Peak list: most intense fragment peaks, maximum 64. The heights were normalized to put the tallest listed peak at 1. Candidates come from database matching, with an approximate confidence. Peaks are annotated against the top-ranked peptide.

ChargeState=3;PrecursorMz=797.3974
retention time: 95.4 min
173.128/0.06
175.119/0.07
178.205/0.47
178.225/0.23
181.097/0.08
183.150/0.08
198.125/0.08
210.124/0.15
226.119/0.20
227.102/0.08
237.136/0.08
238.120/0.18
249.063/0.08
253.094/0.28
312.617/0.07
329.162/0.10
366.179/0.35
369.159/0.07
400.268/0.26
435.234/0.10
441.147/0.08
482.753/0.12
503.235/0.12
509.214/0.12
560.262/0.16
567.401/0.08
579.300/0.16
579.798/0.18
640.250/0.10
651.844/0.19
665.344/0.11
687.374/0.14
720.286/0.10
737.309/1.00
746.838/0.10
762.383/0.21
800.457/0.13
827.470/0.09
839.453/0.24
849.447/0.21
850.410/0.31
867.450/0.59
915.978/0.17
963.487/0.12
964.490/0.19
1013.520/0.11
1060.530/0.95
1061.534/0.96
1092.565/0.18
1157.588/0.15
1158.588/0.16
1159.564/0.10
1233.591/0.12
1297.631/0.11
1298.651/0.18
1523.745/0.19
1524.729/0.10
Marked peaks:
175.119,y1 +R
509.214,y4 +SC[+57.0215]S
640.250,y5 +M
737.309,y6 +P
369.159,y6(2+)
963.487,y8 +LL
1060.530,y9 +P
1157.588,y10 +P
579.300,y10(2+)
1523.745,y14
762.383,y14(2+)
915.978,y17(2+) +PPL
253.094,b2 +DH
366.179,b3 +L
503.235,b4 +H
560.262,b5 +G
329.162,b6(2+) +P
867.450,b8 +PL
964.490,b9 +P
482.753,b9(2+)
1233.591,b12 +Q[-17.0265]GT
720.286,y6-NH3
1297.631,y12-H2O
849.447,b8-H2O
839.453,a8
579.798,y10(2+) 13C
1061.534,y9 13C
1158.588,y10 13C
Candidates, best first:
1) DHLHGPPLPQ[-17.0265]GTPPLLPMSC[+57.0215]SR	0.65
2) another sequence or form	0.35
Measured neutral mass: 2389.170 Da

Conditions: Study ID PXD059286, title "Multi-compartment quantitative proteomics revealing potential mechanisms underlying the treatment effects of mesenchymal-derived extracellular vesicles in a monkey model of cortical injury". Organism of origin: Macaca mulatta. Conditions of this sample: material: depleted plasma; health: cortical injury of primary motor cortex; time: 14 days after injury (before second infusion). Cleaved with trypsin. Spectra were acquired by HCD fragmentation; the instrument was Orbitrap Fusion Lumos.